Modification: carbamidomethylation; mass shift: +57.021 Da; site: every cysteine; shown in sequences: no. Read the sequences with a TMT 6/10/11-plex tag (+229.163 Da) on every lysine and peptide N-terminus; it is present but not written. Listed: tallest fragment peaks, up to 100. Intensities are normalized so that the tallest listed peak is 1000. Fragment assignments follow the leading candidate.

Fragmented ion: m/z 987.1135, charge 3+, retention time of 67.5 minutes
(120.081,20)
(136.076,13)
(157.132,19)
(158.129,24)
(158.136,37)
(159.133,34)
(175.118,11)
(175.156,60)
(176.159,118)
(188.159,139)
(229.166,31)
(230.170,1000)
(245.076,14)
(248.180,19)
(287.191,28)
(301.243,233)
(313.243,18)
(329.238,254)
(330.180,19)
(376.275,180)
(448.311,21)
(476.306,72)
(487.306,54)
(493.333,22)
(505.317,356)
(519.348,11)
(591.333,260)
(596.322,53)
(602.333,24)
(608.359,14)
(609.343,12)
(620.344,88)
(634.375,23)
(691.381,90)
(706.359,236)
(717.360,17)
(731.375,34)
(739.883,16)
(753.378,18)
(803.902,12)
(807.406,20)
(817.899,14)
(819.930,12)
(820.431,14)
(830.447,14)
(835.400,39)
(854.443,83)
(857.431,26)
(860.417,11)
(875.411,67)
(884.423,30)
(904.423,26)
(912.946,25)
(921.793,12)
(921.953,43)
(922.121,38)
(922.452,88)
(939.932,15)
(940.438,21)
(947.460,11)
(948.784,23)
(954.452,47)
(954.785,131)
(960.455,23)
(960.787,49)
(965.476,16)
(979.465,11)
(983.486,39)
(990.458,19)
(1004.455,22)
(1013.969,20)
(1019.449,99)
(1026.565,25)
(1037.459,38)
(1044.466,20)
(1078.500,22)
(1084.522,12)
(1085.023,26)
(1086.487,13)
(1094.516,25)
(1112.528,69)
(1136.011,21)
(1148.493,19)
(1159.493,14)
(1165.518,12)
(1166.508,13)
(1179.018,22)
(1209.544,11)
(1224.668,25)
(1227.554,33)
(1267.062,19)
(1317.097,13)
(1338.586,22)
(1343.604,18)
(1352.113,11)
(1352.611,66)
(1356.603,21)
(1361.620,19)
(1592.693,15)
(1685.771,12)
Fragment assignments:
y1 +K	376.275
y2 +E	505.317
y3 +D	620.344
y4 +A	691.381
y5 +Y	854.443
y6 +E	983.486
y7 +E	1112.528
y8 +D	1227.554
y9 +E	1356.603
y10++ +K	857.431
y11++ +E	921.953
y12++ +D	979.465
b1 +V	329.238
b2 +F	476.306
b3 +D	591.333
b4 +D	706.359
b5 +E	835.400
y2-H2O	487.306
y3-H2O	602.333
y6-H2O	965.476
y7-H2O	1094.516
y8-H2O	1209.544
y9-H2O	1338.586
y11-H2O++	912.946
y13-H3PO4++	1013.969
y14-H3PO4++	1078.500
y15-H3PO4++	1136.011
y17-H3PO4++	1267.062
b6-H3PO4	904.423
b7-H3PO4	1019.449
b8-H3PO4	1148.493
b9-H3PO4++	753.378
b10-H3PO4++	817.899
b11-H3PO4++	875.411
b12-H3PO4++	939.932
b13-H3PO4++	1004.455
b16-H3PO4++	1179.018
a1	301.243
a2	448.311
a5	807.406
prec-H3PO4+++	954.452
internal DE	245.076
internal DEKE	731.375
immonium F	120.081
immonium Y	136.076
intact tag	230.170
y11++ M+1	922.452
b12-H3PO4++ M+1	940.438
prec-H3PO4+++ M+1	954.785
Call: VFDDES[+79.9663]DEKEDEEYADEK 99%
Modifications: phosphorylation on S6
Elemental formula: C115[13C]12H191N23[15N]3O52P
Calculated monoisotopic mass: 2958.3152 Da
Error: +1.2 ppm
Cleavages seen: 17 of 17
Source protein: 17S U2 SnRNP complex component HTATSF1 (HTATSF1, O43719)
Taxon: Homo sapiens
Measured neutral mass: 2958.319 Da

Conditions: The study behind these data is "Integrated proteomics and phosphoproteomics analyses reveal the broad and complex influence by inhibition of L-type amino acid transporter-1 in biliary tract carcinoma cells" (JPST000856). Sample species: Homo sapiens. Conditions of this sample: strain: KKU-213; material: biliary tract cancer cells; extract: IMAC phosphopeptide enrichment. For digestion, trypsin was used. Acquired on Q Exactive.